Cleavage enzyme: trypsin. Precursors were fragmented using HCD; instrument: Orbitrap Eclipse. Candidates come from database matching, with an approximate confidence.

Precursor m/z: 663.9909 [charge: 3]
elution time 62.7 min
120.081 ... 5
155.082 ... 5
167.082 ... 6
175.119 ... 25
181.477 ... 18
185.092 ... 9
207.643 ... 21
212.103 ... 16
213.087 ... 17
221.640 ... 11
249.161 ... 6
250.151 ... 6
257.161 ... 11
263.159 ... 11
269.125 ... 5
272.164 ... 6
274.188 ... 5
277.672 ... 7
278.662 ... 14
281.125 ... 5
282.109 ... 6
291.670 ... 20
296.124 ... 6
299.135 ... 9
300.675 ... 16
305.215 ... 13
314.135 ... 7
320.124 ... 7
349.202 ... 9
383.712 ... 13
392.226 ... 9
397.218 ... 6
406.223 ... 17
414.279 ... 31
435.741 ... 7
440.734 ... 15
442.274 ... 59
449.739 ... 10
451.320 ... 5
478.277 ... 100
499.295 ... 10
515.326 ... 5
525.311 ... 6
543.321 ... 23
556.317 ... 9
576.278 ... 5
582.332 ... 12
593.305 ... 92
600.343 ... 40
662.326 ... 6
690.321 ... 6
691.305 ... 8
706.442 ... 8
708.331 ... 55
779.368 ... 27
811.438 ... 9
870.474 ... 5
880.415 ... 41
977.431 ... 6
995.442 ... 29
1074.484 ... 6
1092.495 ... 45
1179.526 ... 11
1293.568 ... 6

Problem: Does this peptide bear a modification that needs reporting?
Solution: Yes. To report: a TMTpro tag on the N-terminus and deamidation on N11.

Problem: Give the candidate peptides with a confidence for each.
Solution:
#1 (tmtpro)-HTGPNSPDTAN(deam)DGFVR [99%]

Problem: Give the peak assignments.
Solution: 120.081 = immonium F; 155.082 = GP internal; 167.082 = SP-H2O internal; 175.119 = y1; 185.092 = SP internal; 212.103 = PN internal; 213.087 = PD internal; 221.640 = b1^2; 257.161 = y2-NH3; 263.159 = b2-H2O^2; 269.125 = GPN internal; 272.164 = b2^2; 274.188 = y2; 281.125 = PNS-H2O internal; 291.670 = b3-H2O^2; 296.124 = PDT-H2O internal; 299.135 = PNS internal; 300.675 = b3^2; 305.215 = intact tag; 314.135 = PDT internal; 320.124 = DGF internal; 349.202 = b4^2; 397.218 = b5-H2O^2; 406.223 = b5^2; 414.279 = a1; 440.734 = b6-H2O^2; 442.274 = b1; 449.739 = b6^2; 478.277 = y4; 515.326 = a2; 525.311 = b2-H2O; 543.321 = b2; 576.278 = y5-NH3; 582.332 = b3-H2O; 593.305 = y5; 600.343 = b3; 690.321 = y6-H2O; 691.305 = y6-NH3; 708.331 = y6; 779.368 = y7; 811.438 = b5; 880.415 = y8; 977.431 = y9-H2O; 995.442 = y9; 1074.484 = y10-H2O; 1092.495 = y10; 1179.526 = y11; 1293.568 = y12

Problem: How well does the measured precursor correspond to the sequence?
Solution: Referenced to the computed m/z of 663.9910, the error is -0.2 ppm.

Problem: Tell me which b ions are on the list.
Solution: b1, b2, b3, b4, b5 and b6.

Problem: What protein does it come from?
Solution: Heterogeneous nuclear ribonucleoprotein H (HNRNPH1, P31943, Homo sapiens), residues 99 to 114 (other genes whose proteins hold it: 3).